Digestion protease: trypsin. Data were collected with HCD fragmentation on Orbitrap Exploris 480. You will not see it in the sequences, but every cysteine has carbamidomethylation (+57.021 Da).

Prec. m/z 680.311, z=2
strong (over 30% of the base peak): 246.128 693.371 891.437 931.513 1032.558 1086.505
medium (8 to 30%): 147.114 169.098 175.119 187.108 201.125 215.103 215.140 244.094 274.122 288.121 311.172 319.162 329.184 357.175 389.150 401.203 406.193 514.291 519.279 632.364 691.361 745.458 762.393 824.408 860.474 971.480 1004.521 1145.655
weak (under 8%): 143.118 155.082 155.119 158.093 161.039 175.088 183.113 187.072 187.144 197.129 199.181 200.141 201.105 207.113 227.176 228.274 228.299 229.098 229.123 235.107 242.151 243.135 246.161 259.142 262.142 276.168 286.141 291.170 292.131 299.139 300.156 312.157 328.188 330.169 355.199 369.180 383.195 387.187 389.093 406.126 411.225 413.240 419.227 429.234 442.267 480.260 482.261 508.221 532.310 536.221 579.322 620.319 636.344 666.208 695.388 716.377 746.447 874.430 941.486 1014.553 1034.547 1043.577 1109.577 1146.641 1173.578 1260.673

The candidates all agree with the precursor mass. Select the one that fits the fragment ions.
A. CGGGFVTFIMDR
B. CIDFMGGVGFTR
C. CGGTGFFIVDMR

Choice B, CIDFMGGVGFTR. For the b and y ions, the match counts are 1 for A, 12 for B and 1 for C.

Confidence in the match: 99%
Peak assignments:
246.128  a2
1086.505  y10
693.371  y7
824.408  y8
389.150  b3
971.480  y9
175.119  y1
274.122  b2
480.260  y4
636.344  y6
259.142  y2-17
536.221  b4
158.093  y1-17
276.168  y2
579.322  y5
508.221  a4
Apparently also in the isolation window: VDITADIILSGDK, charge 2, m/z 680.37; its peaks: y1 147.114, b2 215.103, y2 262.142, y3 319.162, b3 328.188, y4 406.193, b4 429.234, y5 519.279, y6 632.364, y8 860.474, y9 931.513, y10 1032.558, y12 1260.673